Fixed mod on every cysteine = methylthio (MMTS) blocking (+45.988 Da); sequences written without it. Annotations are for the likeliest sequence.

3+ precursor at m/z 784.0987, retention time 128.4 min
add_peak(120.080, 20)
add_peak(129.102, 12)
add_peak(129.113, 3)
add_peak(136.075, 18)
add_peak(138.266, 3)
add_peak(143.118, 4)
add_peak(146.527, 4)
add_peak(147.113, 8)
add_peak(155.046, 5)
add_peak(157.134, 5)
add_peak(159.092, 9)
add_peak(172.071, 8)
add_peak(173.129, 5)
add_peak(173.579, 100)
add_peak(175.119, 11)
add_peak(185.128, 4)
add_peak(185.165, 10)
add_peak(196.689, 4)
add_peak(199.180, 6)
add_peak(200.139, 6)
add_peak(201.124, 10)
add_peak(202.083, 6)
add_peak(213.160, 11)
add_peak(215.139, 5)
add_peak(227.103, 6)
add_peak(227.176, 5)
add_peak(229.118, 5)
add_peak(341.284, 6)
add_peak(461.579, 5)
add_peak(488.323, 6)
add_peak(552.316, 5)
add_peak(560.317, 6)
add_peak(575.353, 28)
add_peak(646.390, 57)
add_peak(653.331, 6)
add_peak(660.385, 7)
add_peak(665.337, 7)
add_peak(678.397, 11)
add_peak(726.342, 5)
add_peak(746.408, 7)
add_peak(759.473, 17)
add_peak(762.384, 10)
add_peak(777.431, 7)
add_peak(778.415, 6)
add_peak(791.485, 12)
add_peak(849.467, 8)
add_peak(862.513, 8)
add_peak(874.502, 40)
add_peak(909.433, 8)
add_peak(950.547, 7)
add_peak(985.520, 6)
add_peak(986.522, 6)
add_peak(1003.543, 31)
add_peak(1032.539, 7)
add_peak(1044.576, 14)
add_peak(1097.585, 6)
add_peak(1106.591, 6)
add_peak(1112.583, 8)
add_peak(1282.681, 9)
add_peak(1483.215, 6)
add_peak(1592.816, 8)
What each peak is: 129.113 (Imm-R), 155.046 (b2-NH3), 159.092 (Imm-W), 172.071 (b2), 175.119 (y1), 488.323 (y4), 575.353 (y5), 646.390 (y6), 665.337 (b6), 678.397 (internal PPLWLA), 759.473 (y7), 778.415 (b7), 849.467 (b8), 874.502 (y8), 985.520 (y9-H2O), 986.522 (y9-NH3), 1003.543 (y9)
Potential peptides:
#1 GNPPLWLALASNLEDIASTLVR [99%]
Chemical formula: C106H172N28O32
Monoisotopic mass: 2349.2692 Da
Matched intensity: 38%
Cleavages seen: 11 of 21
Precursor neutral mass: 2349.274 Da
Order not shown by the fragments: G1-N2, P3-W6, L9-L13, T19-V21

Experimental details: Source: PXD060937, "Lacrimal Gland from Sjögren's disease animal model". Origin (species): Mus musculus. Sample conditions: material: lacrimal gland; strain: BALB/c; health: healthy control; time: 38 weeks of age; extract: urea lysate, S-Trap tryptic digest. Enzyme used for proteolysis: trypsin. Fragmentation was carried out by HCD, with Orbitrap Fusion ETD as the instrument.